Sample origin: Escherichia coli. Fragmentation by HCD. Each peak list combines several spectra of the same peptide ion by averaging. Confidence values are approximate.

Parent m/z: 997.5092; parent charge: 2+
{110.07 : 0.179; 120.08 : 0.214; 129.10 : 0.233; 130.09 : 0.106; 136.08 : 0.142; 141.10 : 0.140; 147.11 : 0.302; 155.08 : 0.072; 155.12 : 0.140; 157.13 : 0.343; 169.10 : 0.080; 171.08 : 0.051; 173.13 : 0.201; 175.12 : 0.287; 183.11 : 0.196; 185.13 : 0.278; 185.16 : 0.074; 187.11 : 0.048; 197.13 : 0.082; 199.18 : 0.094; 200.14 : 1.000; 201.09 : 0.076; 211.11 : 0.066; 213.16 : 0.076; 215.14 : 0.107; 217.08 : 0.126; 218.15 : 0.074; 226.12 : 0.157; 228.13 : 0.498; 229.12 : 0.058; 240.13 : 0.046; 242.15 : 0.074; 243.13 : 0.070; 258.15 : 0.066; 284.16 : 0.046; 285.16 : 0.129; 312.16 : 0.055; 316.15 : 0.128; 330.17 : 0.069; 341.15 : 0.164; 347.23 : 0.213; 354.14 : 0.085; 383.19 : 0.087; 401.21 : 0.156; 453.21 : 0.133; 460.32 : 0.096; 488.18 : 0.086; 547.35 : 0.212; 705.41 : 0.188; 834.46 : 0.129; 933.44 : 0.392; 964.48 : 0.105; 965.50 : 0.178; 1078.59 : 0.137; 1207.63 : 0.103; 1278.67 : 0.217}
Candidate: NIGSGSTVAELMESASISLK (firm)
Mods: none
Elemental formula: C83H144N22O32S
Intensity explained: 50%
Bonds covered: 12 of 19
Protein: Methyl-accepting chemotaxis protein I (tsr, P02942)
Protein positions: 80-99
Species: Escherichia coli
Residues the ladder does not order: N1-I2, S4-V8, S14-A15, S18-L19
Assignments:
a2	200.14
b2	228.13
y1	147.11
y1-H2O	129.10
y12	1278.67
y3	347.23
y5	547.35
y7	705.41
y9	965.50
internal TVAE	401.21
y10	1078.59
y8	834.46
b3	285.16
internal ES	217.08
internal EL-CO	215.14
y1-NH3	130.09
y11	1207.63
y4	460.32
internal AE	201.09
internal EL	243.13
internal IGS	258.15
b2-NH3	211.11
internal IGS-H2O	240.13